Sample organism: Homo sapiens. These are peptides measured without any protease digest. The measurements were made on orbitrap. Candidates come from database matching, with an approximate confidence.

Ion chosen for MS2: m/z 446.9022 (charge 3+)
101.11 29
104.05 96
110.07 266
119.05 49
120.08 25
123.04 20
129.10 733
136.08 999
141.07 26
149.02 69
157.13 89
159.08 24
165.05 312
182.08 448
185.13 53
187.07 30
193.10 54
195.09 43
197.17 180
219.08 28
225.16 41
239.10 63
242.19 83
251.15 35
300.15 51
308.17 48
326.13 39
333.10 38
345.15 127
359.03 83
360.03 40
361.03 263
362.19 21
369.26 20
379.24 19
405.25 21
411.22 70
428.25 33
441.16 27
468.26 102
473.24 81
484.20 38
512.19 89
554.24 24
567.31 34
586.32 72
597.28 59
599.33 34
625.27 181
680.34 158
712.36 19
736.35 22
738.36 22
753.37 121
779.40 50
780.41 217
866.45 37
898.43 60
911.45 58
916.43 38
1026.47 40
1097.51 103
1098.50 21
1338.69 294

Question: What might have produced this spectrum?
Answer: KIADMGHLKYY
ID confidence: very strong

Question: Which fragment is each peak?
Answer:
101.11: a(1)+
104.05: imm M
110.07: imm H
136.08: imm Y
157.13: int(IA-CO)
159.08: int(AD-CO)
182.08: y(1)+
185.13: int(IA)
187.07: int(AD)
195.09: int(GH)
225.16: b(2)-NH3+
242.19: b(2)+
251.15: int(HL)
300.15: int(IAD)
308.17: int(GHL)
326.13: int(MGH)
345.15: y(2)+
362.19: y(5)++
405.25: int(LKY)
411.22: b(4)-NH3+
428.25: b(4)+
441.16: int(DMGH)
473.24: y(3)+
586.32: y(4)+
597.28: y(10)-NH3++
736.35: b(7)-NH3+
753.37: b(7)+
780.41: y(6)+
866.45: b(8)+
911.45: y(7)+
1026.47: y(8)+
1097.51: y(9)+
1338.69: precursor+

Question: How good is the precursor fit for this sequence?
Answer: From the calculated m/z, 446.9007, an error of +3.4 ppm follows.

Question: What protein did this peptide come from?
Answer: Proliferating cell nuclear antigen (PCNA, P12004), residues 240 to 250.

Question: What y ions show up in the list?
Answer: y1, y2, y3, y4, y5, y6, y7, y8 and y9.

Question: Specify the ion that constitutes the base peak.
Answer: m/z 136.08 represents imm Y, namely the immonium ion of tyrosine.